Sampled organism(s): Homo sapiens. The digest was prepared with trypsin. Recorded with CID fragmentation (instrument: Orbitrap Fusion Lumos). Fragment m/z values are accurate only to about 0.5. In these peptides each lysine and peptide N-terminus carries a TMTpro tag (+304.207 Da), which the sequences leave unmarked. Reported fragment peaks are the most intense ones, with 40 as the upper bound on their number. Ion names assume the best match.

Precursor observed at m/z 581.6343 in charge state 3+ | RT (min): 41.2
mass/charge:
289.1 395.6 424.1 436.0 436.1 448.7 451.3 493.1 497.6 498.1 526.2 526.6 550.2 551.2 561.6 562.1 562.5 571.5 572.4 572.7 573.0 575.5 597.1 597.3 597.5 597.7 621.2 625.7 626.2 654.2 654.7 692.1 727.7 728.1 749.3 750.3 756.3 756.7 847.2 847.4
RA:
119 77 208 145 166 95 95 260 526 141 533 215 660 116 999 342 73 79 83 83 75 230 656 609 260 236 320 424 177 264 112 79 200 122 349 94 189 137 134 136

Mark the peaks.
{"289.1": "y3 +GGR", "436.1": "y4 +F", "493.1": "y5 +G", "550.2": "y6 +G", "621.2": "y7 +A", "692.1": "y8 +A", "749.3": "y9 +G", "448.7": "y10²⁺ +F", "395.6": "b7²⁺", "847.4": "b8 +G", "497.6": "b9²⁺ +F", "526.2": "b10²⁺ +G", "561.6": "b11²⁺ +A", "597.1": "b12²⁺ +A", "625.7": "b13²⁺ +G", "654.2": "b14²⁺ +G", "727.7": "b15²⁺ +F", "756.3": "b16²⁺ +G", "551.2": "y6 iso1", "750.3": "y9 iso1"}

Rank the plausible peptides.
SVAGGGGGFGAAGGFGGR, probability 0.99